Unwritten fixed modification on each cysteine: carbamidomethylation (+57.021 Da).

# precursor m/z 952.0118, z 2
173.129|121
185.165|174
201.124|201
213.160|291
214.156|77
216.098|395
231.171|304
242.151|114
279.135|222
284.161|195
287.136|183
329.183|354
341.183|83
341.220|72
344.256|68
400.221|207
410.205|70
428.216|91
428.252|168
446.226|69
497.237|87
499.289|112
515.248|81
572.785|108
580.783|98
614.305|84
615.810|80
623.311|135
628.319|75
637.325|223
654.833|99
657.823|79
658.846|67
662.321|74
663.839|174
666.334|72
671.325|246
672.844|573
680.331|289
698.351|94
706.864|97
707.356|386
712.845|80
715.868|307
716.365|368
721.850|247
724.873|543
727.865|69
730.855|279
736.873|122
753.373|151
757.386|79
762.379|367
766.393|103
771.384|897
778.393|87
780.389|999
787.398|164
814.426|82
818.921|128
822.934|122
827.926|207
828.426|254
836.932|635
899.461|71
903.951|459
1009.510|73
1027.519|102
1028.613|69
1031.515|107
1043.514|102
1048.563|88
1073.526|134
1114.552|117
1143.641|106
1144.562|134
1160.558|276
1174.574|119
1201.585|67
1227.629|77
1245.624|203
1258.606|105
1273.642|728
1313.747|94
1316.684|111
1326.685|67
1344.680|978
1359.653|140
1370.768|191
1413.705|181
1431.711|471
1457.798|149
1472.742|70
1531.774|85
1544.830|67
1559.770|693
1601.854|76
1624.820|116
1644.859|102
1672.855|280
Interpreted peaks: y2 = 231.171, y3 = 344.256, y9 = 1028.613, y10 = 1143.641, y12 = 1313.747, y13 = 1370.768, y14 = 1457.798, y15 = 1544.830, y16 = 1601.854, b2 = 201.124, b5 = 446.226, b11 = 1031.515, b12 = 1160.558, b12^2 = 580.783, b13 = 1273.642, b13^2 = 637.325, b14 = 1344.680, b14^2 = 672.844, b15 = 1431.711, b15^2 = 716.365, b16 = 1559.770, b16^2 = 780.389, b17 = 1672.855, b17^2 = 836.932, y2-18 = 213.160, b3-18 = 284.161, b4-18 = 341.183, b5-18 = 428.216, b6-18 = 515.248, b13-18^2 = 628.319, b14-18^2 = 663.839, b15-18 = 1413.705, b15-18^2 = 707.356, b16-18^2 = 771.384, b17-18^2 = 827.926, b17-17^2 = 828.426, a2 = 173.129, a14 = 1316.684, a16 = 1531.774, a17 = 1644.859, internal-QI-28 = 214.156, internal-SQ = 216.098, internal-QI = 242.151, internal-ASQ = 287.136, internal-SQI = 329.183, internal-QIV = 341.220, internal-LASQ = 400.221, internal-SQIV = 428.252
Peptide: VTTGSSGGLDRELASQIVL - 99%
Elemental formula: C80H139N23O30; Monoisotopic mass: 1902.0058 Da; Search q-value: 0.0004; Source protein: Protocadherin Fat 4 (FAT4, Q6V0I7); Protein positions: 532-550; Protein's organism: Homo sapiens; Neutral mass: 1902.009 Da

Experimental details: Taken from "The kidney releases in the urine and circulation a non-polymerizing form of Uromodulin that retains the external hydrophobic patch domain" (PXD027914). Organism: Homo sapiens. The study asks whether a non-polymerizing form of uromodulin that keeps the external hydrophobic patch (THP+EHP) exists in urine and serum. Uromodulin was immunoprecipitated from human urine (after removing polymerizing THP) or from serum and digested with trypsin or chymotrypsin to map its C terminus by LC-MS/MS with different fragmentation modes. Recorded for this sample: method: Orbitrap Fusion Lumos, chymotrypsin digest, EThcD. Proteins were proteolysed with chymotrypsin. The data were collected using HCD fragmentation.